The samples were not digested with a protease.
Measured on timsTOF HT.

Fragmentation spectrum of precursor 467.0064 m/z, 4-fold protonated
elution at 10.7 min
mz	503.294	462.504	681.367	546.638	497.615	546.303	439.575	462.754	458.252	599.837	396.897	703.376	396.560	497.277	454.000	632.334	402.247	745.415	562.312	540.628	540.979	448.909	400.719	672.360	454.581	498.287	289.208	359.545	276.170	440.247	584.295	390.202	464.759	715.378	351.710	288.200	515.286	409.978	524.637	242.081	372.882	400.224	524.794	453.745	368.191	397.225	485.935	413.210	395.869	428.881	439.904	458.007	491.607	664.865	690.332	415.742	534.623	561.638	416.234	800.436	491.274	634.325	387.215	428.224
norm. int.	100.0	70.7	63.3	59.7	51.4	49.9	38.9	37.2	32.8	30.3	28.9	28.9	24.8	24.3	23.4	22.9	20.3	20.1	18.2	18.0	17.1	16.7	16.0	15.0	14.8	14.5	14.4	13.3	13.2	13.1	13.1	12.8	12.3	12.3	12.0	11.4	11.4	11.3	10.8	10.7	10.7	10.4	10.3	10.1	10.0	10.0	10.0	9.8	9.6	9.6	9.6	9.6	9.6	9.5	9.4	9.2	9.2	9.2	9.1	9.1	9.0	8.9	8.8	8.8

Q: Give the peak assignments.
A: 288.200: y2 +LR; 402.247: y3 +N; 503.294: y4 +T; 632.334: y5 +E; 703.376: y6 +A; 800.436: y7 +P; 400.719: y7++; 464.759: y8++ +K; 599.837: y10++ +NR; 400.224: y10+++; 681.367: y11++ +Y; 454.581: y11+++; 745.415: y12++ +K; 497.277: y12+++; 546.303: y13+++ +F; 409.978: y13++++; 672.360: y11-H2O++; 462.504: precursor-H2O++++; 462.754: precursor-NH3++++; 276.170: internal FK; 562.312: internal KYNR; 546.638: y13+++ M+1

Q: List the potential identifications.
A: EVFKYNRKPAETNLR (99%)